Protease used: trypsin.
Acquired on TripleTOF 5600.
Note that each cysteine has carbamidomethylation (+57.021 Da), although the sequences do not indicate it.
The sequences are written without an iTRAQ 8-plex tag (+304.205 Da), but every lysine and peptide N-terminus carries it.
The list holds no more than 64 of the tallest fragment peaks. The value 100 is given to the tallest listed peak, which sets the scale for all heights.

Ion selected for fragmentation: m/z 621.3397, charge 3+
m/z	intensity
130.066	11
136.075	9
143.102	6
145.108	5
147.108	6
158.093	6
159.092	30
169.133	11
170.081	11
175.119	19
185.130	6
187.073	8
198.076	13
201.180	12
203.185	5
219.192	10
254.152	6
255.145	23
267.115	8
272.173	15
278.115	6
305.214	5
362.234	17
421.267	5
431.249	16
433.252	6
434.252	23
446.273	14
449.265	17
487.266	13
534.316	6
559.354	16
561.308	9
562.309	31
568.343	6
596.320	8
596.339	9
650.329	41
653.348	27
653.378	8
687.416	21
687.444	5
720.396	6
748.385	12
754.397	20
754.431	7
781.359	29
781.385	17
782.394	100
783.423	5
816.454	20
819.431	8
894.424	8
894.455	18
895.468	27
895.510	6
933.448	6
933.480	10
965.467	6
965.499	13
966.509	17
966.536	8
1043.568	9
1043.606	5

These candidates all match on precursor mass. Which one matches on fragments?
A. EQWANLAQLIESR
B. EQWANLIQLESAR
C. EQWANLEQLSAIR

Choice C, EQWANLEQLSAIR.

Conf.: secure
Matched peaks: 175.119 is y1 | 446.273 is y4 | 559.354 is y5 | 687.416 is y6 | 816.454 is y7 | 1043.568 is y9 | 434.252 is b1 | 562.309 is b2 | 748.385 is b3 | 819.431 is b4 | 933.480 is b5 | 158.093 is y1-NH3 | 534.316 is a2 | 720.396 is a3 | 159.092 is imm W | 305.214 is whole tag
Likely interfering peptide: GSFGELALMYNTPR (3+), giving 272.173 is y2 | 449.265 is b2 | 653.348 is b4 | 781.359 is y6 | 782.394 is b5 | 966.509 is b7